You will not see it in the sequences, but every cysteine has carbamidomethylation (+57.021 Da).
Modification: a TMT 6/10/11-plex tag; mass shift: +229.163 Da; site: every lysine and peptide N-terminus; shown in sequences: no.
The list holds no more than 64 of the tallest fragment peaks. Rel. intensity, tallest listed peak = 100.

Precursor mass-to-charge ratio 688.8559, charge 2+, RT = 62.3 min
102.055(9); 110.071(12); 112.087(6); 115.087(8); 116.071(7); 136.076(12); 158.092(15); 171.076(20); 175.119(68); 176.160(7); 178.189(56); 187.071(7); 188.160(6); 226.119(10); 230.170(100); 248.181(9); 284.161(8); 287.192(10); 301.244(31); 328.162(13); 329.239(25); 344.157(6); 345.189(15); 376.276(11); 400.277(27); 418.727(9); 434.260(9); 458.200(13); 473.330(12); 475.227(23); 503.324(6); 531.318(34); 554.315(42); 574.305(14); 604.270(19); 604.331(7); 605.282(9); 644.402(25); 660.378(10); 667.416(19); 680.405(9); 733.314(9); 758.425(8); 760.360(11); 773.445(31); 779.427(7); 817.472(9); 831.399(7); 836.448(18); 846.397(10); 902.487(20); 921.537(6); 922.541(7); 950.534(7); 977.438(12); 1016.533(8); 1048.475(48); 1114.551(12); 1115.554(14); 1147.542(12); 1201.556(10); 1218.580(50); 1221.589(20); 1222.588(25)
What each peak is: 175.12 y1+, 475.23 y4+, 604.27 y5+, 733.31 y6+, 846.40 y7+, 977.44 y8+, 1048.48 y9+, 329.24 b1+, 400.28 b2+, 531.32 b3+, 644.40 b4+, 773.45 b5+, 902.49 b6+, 1016.53 b7+, 158.09 y1-NH3+, 344.16 y3-NH3+, 458.20 y4-NH3+, 301.24 a1+, 503.32 a3+, 102.06 immonium E, 112.09 immonium R-NH3, 230.17 intact tag
Proposed sequence: VAMLEENGER [0.99]
Formula: C54[13C]4H98N15[15N]O20S; Calculated mass: 1375.6969 Da; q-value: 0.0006; Species: Homo sapiens; Precursor neutral mass: 1375.697 Da; Order not shown by the fragments: G8-E9

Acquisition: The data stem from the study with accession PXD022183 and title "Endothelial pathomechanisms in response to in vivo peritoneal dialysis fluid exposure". Sampled organism(s): Homo sapiens. Micro-dissected arteriolar rings lysed in urea/thiourea/CHAPS buffer, FASP tryptic digestion, TMT 10-plex labelling, pooled, high-pH reverse-phase offline fractionation, low-pH nano-LC-MS/MS with data-dependent top-15 HCD on Orbitrap. Proteolysis was carried out with trypsin. Precursors were fragmented using HCD; instrument: Q Exactive.